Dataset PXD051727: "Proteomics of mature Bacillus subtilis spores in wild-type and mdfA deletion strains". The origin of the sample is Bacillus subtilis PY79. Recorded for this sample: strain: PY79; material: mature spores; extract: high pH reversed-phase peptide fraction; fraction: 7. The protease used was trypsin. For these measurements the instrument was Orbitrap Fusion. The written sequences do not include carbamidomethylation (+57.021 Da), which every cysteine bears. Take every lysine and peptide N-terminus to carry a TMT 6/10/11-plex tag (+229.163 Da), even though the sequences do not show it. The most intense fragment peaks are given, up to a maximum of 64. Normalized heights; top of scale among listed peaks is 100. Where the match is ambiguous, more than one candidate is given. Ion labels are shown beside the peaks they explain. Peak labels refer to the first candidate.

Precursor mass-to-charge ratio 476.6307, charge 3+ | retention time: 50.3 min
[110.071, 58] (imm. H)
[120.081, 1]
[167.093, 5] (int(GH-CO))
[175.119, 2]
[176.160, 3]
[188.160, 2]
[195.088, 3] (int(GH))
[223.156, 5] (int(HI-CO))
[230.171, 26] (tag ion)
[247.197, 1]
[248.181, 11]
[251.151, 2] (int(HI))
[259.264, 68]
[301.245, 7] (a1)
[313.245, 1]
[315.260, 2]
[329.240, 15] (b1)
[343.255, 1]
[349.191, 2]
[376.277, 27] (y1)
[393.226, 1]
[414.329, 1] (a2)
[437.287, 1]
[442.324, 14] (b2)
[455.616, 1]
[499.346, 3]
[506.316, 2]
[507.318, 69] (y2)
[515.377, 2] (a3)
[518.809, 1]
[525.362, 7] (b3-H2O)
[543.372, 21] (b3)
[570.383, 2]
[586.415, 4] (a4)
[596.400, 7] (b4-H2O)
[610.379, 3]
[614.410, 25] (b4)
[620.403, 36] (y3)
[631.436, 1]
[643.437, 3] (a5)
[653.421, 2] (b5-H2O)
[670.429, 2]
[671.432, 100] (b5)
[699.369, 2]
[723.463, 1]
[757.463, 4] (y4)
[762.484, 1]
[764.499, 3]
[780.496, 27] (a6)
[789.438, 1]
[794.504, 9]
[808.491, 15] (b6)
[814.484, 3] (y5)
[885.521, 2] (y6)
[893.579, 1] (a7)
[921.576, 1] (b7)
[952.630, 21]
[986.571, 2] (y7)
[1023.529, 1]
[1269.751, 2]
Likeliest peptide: VLTAGHIMK (99%)
Chemical formula: C59[13C]8H116N14[15N]2O15S | Precursor error: -2.3 ppm | Matched intensity: 76% | Bonds covered: 8 of 8 | Taxon: Bacillus subtilis | Neutral mass: 1426.870 Da | Stretches of unproven order: none